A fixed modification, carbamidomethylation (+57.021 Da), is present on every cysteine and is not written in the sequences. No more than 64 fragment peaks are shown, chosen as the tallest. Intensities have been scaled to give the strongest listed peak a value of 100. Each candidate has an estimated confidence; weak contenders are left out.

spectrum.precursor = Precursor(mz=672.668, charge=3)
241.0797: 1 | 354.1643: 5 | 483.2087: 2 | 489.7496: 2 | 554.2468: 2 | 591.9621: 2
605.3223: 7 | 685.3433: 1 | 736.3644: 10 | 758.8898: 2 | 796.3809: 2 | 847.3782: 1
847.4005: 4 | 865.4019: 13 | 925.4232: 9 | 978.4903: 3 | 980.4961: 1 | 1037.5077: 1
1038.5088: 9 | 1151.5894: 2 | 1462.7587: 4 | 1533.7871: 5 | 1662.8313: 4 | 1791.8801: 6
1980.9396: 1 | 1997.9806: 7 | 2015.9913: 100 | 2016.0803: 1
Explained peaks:
354.16 b3
483.21 b4
489.75 y8 2+
554.25 b5
605.32 y5
736.36 y6
758.89 y13-NH3 2+
796.38 b7
847.40 y7-H2O
865.40 y7
925.42 b8
978.49 y8
1038.51 b9
1151.59 b10
1462.76 y12
1533.79 y13
1662.83 y14
1791.88 y15
2015.99 p
Suggested sequence: (-17.03)-QLEEANKELIEMNDTKK (confident, 99%)
PTMs: cyclisation to pyroglutamate on the N-terminus | Elemental formula: C85H142N22O32S | Monoisotopic mass: 2014.9881 Da | Intensity explained: 92% | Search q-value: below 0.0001 | From protein: Tetratricopeptide repeat protein (Amuc_1443, B2UKZ2) | Protein positions: 398-414 | Residues whose order the peaks leave open: Q1-L2, N6-K7, N13-K17

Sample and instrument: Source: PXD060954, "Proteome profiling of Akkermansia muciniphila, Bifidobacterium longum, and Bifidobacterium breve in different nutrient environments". The sample was sourced from Akkermansia muciniphila ATCC BAA-835. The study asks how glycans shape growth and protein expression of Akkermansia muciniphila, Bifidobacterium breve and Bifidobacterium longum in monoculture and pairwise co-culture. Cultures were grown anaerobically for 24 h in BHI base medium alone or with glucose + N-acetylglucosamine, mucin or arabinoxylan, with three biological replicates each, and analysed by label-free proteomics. Protein cleavage by trypsin. MS instrument: timsTOF Pro.